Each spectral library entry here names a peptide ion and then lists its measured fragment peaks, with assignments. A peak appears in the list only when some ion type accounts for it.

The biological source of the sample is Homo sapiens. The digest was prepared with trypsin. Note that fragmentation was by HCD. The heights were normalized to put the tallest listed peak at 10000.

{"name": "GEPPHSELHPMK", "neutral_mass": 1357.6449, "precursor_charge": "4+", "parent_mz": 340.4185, "ms2": {"102.056": [4771, "Imm-E"],"104.053": [389, "Imm-M"],"110.072": [10000, "Imm-H"],"129.103": [2445, "y_1-H2O"],"130.087": [2024, "y_1-NH3"],"147.113": [3306, "y_1"],"159.077": [8970, "a_2"],"187.072": [2927, "b_2"],"188.107": [1105, "y_3²⁺"],"195.113": [810, "internal-PP"],"201.106": [1686, "internal-PM-CO"],"207.124": [622, "internal-PH-CO"],"225.098": [470, "internal-HS"],"229.101": [1395, "internal-PM"],"235.119": [2988, "internal-PH"],"251.150": [406, "internal-LH"],"256.636": [563, "y_4²⁺"],"278.154": [1868, "y_2"],"313.179": [370, "y_5²⁺"],"326.833": [629, "y_8³⁺"],"354.141": [448, "internal-HSE"],"359.184": [2346, "y_9³⁺"],"375.206": [5142, "y_3"],"391.535": [1611, "y_10³⁺"],"421.217": [574, "y_7²⁺"],"451.193": [419, "internal-PHSE"],"467.225": [1362, "internal-HSEL"],"480.741": [657, "y_8-H2O²⁺"],"489.745": [2395, "y_8²⁺"],"494.255": [509, "y_4-H2O"],"512.265": [432, "y_4"],"529.266": [541, "y_9-H2O²⁺"],"538.272": [1339, "y_9²⁺"],"548.246": [948, "internal-PPHSE"],"564.279": [829, "internal-PHSEL"],"661.331": [1564, "internal-PPHSEL"],"701.337": [882, "internal-PHSELH"],"841.424": [1410, "y_7"]}}
ID confidence: 99%

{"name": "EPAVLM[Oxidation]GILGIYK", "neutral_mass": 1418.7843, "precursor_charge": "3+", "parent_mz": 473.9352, "ms2": {"102.055": [1056, "a_1"],"129.102": [2595, "y_1-H2O"],"130.086": [1006, "y_1-NH3"],"136.076": [4014, "Imm-Y"],"143.118": [7090, "internal-AV-CO"],"147.113": [2847, "y_1"],"171.113": [1853, "internal-AV"],"205.064": [480, "internal-M[Oxidation]G"],"209.092": [5493, "b_2-H2O"],"261.126": [1780, "internal-LM[Oxidation]"],"284.197": [2338, "internal-AVL"],"292.165": [789, "y_2-H2O"],"310.176": [4919, "y_2"],"318.148": [2124, "internal-LM[Oxidation]G"],"341.217": [958, "internal-GILG"],"360.192": [965, "internal-VLM[Oxidation]"],"379.197": [4863, "b_4-H2O"],"431.232": [796, "internal-AVLM[Oxidation]"],"480.280": [5923, "y_4"],"492.281": [2871, "b_5-H2O"],"510.292": [913, "b_5"],"593.365": [10000, "y_5"],"639.318": [1853, "b_6-H2O"],"696.337": [1160, "b_7-H2O"],"706.448": [789, "y_6"],"714.344": [1619, "b_7"],"763.470": [4487, "y_7"],"910.501": [887, "y_8"]}}
ID confidence: 99%

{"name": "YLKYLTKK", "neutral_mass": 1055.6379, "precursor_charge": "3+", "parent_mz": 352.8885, "ms2": {"129.103": [7871, "y_1-H2O"],"130.087": [1137, "y_1-NH3"],"136.077": [10000, "Imm-Y"],"147.114": [1711, "y_1"],"212.141": [299, "internal-TK-H2O"],"230.151": [1755, "internal-TK"],"242.188": [611, "internal-LK"],"249.161": [2595, "a_2"],"257.198": [246, "y_2-H2O"],"275.208": [552, "y_2"],"277.156": [237, "b_2"],"358.246": [149, "y_3-H2O"],"376.258": [1628, "y_3"],"387.245": [282, "b_3-H2O"],"388.224": [257, "b_3-NH3"],"390.757": [150, "y_6²⁺"],"405.252": [512, "b_3"],"447.296": [159, "y_7²⁺"],"489.346": [861, "y_4"],"568.312": [620, "b_4"],"634.398": [787, "y_5-H2O"],"652.406": [2588, "y_5"]}}
ID confidence: 99%